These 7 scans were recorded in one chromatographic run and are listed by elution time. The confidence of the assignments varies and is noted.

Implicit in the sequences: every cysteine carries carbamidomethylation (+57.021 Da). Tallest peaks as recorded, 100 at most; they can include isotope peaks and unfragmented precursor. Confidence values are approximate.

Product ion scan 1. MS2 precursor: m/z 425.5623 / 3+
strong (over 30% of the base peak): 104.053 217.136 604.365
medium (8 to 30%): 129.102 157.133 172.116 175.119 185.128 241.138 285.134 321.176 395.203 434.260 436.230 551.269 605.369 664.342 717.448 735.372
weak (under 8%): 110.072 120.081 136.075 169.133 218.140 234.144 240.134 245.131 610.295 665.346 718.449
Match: FHPVELGVYGR isolated at M+1
Estimated confidence: 0.65
Alternative assignments: something else (0.35)
Neutral mass: 1273.665 Da (M+1 peak)
Fragment matches:
m/z 175.119: y1
m/z 395.203: y3
m/z 285.134: b2
m/z 610.295: b5
m/z 110.072: immonium H
m/z 120.081: immonium F
m/z 136.075: immonium Y

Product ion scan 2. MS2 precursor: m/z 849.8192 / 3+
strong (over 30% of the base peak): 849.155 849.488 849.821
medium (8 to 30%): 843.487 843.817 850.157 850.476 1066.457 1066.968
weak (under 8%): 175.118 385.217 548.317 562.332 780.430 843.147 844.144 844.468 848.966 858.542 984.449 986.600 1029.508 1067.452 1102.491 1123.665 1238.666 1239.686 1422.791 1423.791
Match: RLDKNDAAVLLVDHQTGLLSLVR isolated at M+1
Estimated confidence: 0.90
PTMs: none | Cleavages seen: 6 of 22 | Neutral mass: 2546.436 Da (M+1 peak)
Fragment matches:
m/z 175.118: y1
m/z 858.542: y8
m/z 986.600: y9
m/z 1123.665: y10
m/z 562.332: y10++
m/z 1238.666: y11
m/z 385.217: b3
m/z 843.487: parent-H2O+++
m/z 849.488: parent+++
m/z 843.817: parent-H2O+++ iso1
m/z 844.144: parent-H2O+++ iso2
m/z 849.821: parent+++ iso1
m/z 850.157: parent+++ iso2

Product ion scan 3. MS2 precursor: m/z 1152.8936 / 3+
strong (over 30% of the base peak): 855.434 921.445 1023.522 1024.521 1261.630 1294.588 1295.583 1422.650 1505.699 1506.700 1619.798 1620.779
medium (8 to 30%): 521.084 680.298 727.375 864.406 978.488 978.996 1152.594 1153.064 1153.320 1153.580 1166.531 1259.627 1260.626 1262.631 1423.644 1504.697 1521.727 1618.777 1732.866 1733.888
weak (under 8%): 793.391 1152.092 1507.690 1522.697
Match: RAEALADQPAPQGWDVEVVQGANMGALSDMTAR isolated at M+2
Estimated confidence: 0.90
PTMs: none | Cleavages seen: 11 of 32 | Neutral mass: 3455.659 Da (M+2 peak)
Fragment matches:
m/z 680.298: y6
m/z 793.391: y7
m/z 921.445: y9
m/z 1166.531: y11
m/z 1294.588: y13
m/z 1422.650: y14
m/z 1521.727: y15
m/z 1620.779: y16
m/z 727.375: b7
m/z 855.434: b8
m/z 1023.522: b10
m/z 1504.697: y15-NH3
m/z 1505.699: y29-NH3++
m/z 1024.521: b10 iso1
m/z 1295.583: y13 iso1
m/z 1423.644: y14 iso1

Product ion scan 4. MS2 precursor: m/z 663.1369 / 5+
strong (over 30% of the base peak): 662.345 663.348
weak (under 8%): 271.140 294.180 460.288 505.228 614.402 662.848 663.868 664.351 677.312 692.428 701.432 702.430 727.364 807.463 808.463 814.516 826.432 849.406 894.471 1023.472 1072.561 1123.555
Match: TAGKDYQCVPFPGTDKSFLYNIDSLVVFK isolated at M+2
Estimated confidence: 0.60
Alternative assignments: something else (0.40)
Neutral mass: 3310.648 Da (M+2 peak)
Fragment matches:
m/z 294.180: y2
m/z 692.428: y6
m/z 807.463: y7
m/z 894.471: y15++
m/z 1023.472: b9
m/z 808.463: y7 iso1

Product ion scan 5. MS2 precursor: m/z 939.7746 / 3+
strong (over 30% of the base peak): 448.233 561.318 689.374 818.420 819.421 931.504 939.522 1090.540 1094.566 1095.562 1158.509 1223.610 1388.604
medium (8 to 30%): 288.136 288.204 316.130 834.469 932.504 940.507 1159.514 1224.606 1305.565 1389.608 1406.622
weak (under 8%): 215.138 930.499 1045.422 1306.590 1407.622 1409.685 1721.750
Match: LTFDDGHDSGLFTWEYLEQLCLR isolated at M+2
Estimated confidence: 0.99
PTMs: only the fixed ones | Cleavages seen: 13 of 22 | Neutral mass: 2816.302 Da (M+2 peak)
Fragment matches:
m/z 288.204: y2
m/z 448.233: y3
m/z 561.318: y4
m/z 689.374: y5
m/z 818.420: y6
m/z 931.504: y7
m/z 1094.566: y8
m/z 1223.610: y9
m/z 1409.685: y10
m/z 215.138: b2
m/z 1045.422: b10
m/z 1158.509: b11
m/z 1305.565: b12
m/z 1406.622: b13
m/z 1721.750: b15
m/z 1388.604: b13-H2O
m/z 288.136: internal TW
m/z 316.130: internal WE
m/z 819.421: y6 iso1
m/z 932.504: y7 iso1
m/z 1095.562: y8 iso1
m/z 1159.514: b11 iso1
m/z 1224.606: y9 iso1
m/z 1389.608: b13-H2O iso1
m/z 1407.622: b13 iso1

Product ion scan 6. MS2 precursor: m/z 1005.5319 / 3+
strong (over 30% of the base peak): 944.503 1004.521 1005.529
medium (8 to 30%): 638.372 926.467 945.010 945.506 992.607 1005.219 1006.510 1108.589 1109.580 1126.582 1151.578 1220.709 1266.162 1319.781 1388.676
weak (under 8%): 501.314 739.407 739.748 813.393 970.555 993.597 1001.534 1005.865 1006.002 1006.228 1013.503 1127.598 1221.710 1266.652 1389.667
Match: YAAAGHELLSLPGDNGQVDLGALLHALAAR isolated at M+1
Estimated confidence: 0.90
PTMs: none | Cleavages seen: 9 of 29 | Neutral mass: 3013.574 Da (M+1 peak)
Fragment matches:
m/z 501.314: y5
m/z 638.372: y6
m/z 992.607: y10
m/z 1220.709: y12
m/z 1319.781: y13
m/z 944.503: y19++
m/z 813.393: b8
m/z 926.467: b9
m/z 1013.503: b10
m/z 1126.582: b11
m/z 1108.589: b11-H2O
m/z 945.010: y19++ iso1
m/z 945.506: y19++ iso2
m/z 1221.710: y12 iso1

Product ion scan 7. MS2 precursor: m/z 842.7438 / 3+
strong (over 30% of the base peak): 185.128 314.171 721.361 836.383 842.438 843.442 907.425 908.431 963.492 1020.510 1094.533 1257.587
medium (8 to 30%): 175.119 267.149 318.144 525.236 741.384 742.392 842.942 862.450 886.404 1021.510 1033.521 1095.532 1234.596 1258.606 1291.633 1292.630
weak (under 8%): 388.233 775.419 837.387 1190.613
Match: ECVGGINGVYALGDVIADGFEGGVR isolated at M+2
Estimated confidence: 0.90
PTMs: only the fixed ones | Cleavages seen: 9 of 24 | Neutral mass: 2525.210 Da (M+2 peak)
Fragment matches:
m/z 175.119: y1
m/z 388.233: y4
m/z 721.361: y7
m/z 836.383: y8
m/z 907.425: y9
m/z 1020.510: y10
m/z 1234.596: y12
m/z 1291.633: y13
m/z 886.404: b9
m/z 185.128: internal AL
m/z 837.387: y8 iso1
m/z 908.431: y9 iso1
m/z 1021.510: y10 iso1
m/z 1292.630: y13 iso1

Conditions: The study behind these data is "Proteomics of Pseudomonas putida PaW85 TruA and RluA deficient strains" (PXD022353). The biological source of the sample is Pseudomonas putida KT2440. Conditions of this sample: strain: PaW85 (KT2440 isogenic); material: whole cells; genotype: wild type; medium: M9 glucose + casamino acids; time: mid-log phase. Protease: trypsin. Instrument of acquisition: LTQ Orbitrap XL.